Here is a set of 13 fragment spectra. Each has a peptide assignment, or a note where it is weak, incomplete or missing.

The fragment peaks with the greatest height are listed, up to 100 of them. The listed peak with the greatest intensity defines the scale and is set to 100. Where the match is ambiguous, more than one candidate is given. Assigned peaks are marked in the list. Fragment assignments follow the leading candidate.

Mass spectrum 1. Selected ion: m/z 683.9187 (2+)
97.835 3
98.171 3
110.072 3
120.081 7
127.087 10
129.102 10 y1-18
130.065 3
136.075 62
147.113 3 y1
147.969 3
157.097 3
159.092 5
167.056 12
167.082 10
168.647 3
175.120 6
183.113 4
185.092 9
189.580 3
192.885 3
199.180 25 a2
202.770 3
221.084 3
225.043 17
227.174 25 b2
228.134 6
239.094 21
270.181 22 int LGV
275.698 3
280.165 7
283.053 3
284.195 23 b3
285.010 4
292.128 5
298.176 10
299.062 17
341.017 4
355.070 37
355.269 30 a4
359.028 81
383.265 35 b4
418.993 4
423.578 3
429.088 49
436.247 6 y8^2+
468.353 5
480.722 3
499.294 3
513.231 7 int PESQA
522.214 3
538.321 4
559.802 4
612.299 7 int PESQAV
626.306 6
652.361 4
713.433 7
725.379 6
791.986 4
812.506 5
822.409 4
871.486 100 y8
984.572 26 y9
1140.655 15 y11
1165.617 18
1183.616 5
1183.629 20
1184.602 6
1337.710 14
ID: LLGVIPESQAVLK
Confidence: probable, 90%
Mass error: -0.2 ppm; Order not fixed by the main ion series: P6-L12

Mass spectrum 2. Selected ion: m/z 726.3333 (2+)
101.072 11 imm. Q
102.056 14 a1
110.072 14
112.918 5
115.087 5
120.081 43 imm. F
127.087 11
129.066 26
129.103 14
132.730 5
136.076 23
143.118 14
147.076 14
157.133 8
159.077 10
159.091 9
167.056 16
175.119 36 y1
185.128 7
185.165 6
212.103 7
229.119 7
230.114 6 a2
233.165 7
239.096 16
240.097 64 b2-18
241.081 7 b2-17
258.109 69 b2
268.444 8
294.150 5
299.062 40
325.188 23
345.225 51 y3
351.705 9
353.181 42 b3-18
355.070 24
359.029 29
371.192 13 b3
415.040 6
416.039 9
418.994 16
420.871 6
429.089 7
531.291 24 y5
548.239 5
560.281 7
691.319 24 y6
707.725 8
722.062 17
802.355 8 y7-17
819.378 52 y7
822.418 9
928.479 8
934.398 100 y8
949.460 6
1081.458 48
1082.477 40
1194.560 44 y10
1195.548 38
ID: EQLFDQC[+57.0215]ADGLR
Confidence: confident, 99%
Mass error: +0.7 ppm; Order not fixed by the main ion series: E1-Q2, A8-D9, G10-L11

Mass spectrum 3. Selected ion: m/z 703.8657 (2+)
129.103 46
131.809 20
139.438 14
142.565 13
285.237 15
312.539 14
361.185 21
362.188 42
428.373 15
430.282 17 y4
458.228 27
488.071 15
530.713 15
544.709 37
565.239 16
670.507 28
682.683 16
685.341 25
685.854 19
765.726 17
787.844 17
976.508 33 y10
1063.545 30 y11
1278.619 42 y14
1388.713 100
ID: KGSASTSATGEAAIR
Confidence: probable, 90%
Mass error: +0.5 ppm; Organism: Pseudomonas aeruginosa; Order not fixed by the main ion series: G2-A4, T6-E11, A12-R15

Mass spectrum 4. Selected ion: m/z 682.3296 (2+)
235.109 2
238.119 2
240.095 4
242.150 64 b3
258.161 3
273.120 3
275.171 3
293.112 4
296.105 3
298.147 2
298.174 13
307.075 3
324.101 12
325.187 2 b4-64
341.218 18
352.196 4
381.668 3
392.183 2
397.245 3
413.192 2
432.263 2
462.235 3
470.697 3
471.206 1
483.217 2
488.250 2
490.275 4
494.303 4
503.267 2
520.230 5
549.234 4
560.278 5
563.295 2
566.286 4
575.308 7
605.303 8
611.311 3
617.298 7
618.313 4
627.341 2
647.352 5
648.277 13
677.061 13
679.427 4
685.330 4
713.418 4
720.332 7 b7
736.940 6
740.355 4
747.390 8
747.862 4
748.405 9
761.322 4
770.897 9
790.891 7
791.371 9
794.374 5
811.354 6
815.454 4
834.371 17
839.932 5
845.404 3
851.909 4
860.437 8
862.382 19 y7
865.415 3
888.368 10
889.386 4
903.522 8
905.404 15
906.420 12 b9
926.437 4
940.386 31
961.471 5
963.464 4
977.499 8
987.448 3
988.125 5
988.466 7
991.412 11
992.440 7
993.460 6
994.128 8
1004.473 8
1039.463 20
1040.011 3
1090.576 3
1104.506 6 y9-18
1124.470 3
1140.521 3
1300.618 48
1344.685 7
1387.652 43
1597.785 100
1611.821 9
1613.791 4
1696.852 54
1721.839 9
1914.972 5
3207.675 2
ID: IGAM[+15.9949]LSMGEWPR
Confidence: unlikely, 35%
Runners-up: IGAMLSM[+15.9949]GEWPR [unlikely, 5%]; MGGVSRSNERDR [unlikely, 5%]

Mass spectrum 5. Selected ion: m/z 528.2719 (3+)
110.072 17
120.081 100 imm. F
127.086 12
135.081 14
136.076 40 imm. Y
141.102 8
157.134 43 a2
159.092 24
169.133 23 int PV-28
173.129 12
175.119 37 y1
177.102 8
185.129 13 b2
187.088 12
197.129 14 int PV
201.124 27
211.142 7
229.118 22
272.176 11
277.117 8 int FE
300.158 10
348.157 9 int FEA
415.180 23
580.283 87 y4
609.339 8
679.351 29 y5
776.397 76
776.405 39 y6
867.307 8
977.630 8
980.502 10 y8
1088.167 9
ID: ALFEAAGFPVQNYR
Confidence: probable, 90%
Mass error: -0.1 ppm; Organism: Pseudomonas aeruginosa; Order not fixed by the main ion series: A1-L2, F3-A6, G7-F8, Q11-Y13

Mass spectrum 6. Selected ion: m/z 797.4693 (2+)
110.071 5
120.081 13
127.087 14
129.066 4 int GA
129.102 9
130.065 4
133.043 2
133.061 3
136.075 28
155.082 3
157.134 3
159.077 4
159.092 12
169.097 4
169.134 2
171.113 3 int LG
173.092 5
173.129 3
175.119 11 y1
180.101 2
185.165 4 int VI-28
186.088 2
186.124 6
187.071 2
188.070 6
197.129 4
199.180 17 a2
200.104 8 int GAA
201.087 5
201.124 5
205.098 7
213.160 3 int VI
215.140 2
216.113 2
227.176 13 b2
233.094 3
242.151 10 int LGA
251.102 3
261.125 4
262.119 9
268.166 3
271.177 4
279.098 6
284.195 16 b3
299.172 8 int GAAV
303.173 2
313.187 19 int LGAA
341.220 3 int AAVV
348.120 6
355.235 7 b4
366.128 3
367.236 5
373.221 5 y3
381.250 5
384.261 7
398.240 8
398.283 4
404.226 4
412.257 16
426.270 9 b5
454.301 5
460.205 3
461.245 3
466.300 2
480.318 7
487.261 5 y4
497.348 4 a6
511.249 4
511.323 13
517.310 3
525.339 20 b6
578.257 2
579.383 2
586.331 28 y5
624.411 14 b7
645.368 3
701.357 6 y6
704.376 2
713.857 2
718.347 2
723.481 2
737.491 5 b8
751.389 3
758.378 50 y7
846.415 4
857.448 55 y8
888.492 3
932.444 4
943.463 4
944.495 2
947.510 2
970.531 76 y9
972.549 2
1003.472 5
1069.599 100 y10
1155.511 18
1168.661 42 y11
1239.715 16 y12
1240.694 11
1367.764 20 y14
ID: LLGAAVVIVGDVNPTR
Confidence: confident, 99%
Mass error: -0.6 ppm; Organism: Pseudomonas aeruginosa; Order not fixed by the main ion series: P14-T15

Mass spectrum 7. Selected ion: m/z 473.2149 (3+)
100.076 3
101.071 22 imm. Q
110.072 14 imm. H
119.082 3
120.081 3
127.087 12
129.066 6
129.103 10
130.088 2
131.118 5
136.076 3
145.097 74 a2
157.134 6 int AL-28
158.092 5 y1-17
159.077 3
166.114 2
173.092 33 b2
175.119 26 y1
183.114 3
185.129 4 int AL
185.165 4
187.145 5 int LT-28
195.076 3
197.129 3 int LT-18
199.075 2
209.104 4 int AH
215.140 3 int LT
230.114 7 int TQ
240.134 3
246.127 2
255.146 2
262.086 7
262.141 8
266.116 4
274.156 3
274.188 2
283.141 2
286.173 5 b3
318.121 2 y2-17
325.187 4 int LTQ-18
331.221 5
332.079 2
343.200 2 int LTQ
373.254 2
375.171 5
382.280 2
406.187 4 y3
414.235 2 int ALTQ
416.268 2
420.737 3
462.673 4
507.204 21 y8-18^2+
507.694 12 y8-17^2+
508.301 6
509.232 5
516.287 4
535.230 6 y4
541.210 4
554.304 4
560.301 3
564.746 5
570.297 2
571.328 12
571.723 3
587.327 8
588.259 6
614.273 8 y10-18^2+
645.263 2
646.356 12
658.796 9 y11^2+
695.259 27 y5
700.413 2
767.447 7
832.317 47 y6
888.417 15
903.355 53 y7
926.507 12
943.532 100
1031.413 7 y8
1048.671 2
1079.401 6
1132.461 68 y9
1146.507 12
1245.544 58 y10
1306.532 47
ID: TALTQAHC[+57.0215]EAC[+57.0215]R
Confidence: confident, 99%
Mass error: -0.7 ppm; Organism: Pseudomonas aeruginosa; Order not fixed by the main ion series: A10-C11

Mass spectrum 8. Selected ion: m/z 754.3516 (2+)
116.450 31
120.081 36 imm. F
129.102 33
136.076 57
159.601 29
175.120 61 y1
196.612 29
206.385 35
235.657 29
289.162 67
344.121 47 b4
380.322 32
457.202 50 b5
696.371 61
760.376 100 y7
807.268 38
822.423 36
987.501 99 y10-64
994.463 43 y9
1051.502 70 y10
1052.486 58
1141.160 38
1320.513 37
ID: DGGNLGSFGPGQM[+15.9949]VR
Confidence: probable, 85%
Mass error: +0.1 ppm; Order not fixed by the main ion series: D1-N4, S7-F8, G9-V14

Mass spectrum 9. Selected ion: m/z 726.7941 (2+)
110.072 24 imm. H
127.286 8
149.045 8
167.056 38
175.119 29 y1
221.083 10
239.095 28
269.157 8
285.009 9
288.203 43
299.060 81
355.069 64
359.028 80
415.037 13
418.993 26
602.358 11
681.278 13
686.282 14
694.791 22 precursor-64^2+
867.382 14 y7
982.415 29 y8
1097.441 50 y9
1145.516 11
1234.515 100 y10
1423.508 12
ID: M[+15.9949]AHDDSQQDYAR
Confidence: probable, 90%
Mass error: +0.1 ppm; Order not fixed by the main ion series: M1-A2, S6-A11

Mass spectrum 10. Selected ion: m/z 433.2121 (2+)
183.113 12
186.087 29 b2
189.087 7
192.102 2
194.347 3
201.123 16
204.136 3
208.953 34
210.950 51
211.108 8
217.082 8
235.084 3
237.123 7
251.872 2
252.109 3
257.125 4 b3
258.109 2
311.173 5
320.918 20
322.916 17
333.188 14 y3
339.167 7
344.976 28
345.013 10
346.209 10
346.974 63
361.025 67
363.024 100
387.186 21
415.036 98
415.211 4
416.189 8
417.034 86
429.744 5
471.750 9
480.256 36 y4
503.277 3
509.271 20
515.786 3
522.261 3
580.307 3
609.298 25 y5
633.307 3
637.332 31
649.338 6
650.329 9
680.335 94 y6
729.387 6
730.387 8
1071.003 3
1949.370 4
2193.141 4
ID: GQAEFGTR
Confidence: confident, 98%
Mass error: +0.8 ppm; Organism: Pseudomonas aeruginosa; Order not fixed by the main ion series: G1-Q2, G6-R8

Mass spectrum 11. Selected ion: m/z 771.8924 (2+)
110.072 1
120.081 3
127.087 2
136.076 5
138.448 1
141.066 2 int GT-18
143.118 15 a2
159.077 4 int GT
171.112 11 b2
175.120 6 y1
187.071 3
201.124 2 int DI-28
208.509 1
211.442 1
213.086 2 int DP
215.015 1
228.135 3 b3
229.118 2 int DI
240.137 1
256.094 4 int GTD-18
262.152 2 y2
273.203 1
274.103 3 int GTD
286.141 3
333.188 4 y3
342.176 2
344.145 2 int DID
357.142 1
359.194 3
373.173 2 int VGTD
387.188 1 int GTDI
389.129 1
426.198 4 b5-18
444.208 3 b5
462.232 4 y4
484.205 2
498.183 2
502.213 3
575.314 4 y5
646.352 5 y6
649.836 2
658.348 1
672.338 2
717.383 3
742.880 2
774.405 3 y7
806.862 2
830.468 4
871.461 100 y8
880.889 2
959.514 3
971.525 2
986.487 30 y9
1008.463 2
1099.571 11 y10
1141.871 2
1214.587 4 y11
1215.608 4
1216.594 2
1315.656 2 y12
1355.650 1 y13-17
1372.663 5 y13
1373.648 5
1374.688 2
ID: AVGTDIDPQALEASR
Confidence: confident, 99%
Mass error: +1.1 ppm; Organism: Pseudomonas aeruginosa; Order not fixed by the main ion series: A1-V2

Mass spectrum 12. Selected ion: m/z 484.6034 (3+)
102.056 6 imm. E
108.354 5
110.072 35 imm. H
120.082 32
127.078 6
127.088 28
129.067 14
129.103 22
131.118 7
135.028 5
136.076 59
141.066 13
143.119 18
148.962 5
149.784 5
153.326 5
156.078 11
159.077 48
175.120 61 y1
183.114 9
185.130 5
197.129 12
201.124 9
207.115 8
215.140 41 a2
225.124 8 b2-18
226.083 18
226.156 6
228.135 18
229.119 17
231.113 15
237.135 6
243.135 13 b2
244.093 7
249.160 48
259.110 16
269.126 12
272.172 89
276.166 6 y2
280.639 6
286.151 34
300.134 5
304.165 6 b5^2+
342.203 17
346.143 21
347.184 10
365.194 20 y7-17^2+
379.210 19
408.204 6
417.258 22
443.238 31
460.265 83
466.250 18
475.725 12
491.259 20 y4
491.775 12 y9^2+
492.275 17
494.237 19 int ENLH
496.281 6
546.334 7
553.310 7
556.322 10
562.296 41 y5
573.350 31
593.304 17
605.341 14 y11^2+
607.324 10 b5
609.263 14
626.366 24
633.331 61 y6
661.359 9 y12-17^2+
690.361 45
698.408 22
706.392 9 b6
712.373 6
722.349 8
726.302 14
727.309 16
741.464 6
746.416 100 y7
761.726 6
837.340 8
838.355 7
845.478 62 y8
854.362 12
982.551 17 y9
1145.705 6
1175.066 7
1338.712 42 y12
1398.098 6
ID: LENLHVLAASQTR
Confidence: confident, 99%
Mass error: -0.6 ppm; Organism: Pseudomonas aeruginosa; Order not fixed by the main ion series: N3-L4, S10-Q11

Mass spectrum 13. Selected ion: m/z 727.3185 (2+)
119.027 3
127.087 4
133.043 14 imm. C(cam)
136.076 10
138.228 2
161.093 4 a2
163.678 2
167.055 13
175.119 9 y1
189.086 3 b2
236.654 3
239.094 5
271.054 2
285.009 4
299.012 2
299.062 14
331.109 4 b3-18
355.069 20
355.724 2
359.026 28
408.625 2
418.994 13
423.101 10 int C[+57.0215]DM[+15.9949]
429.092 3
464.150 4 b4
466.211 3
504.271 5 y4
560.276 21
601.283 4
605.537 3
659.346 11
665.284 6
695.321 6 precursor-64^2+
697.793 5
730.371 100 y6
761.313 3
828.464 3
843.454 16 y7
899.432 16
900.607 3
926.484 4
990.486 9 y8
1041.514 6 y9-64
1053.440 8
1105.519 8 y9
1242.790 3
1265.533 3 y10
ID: TSC[+57.0215]DM[+15.9949]LPETVER
Confidence: confident, 99%
Mass error: -0.0 ppm; Organism: Pseudomonas aeruginosa; Order not fixed by the main ion series: T1-S2, P7-E8, T9-E11

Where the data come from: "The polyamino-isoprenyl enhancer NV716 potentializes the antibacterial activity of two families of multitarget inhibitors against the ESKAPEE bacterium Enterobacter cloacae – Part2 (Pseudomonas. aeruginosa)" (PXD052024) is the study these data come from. The sample derives from Pseudomonas aeruginosa BWHPSA046. enzyme=trypsin. Recorded on Q Exactive Plus. Fragment peaks have been charge-reduced to 1+ wherever their charge could be determined.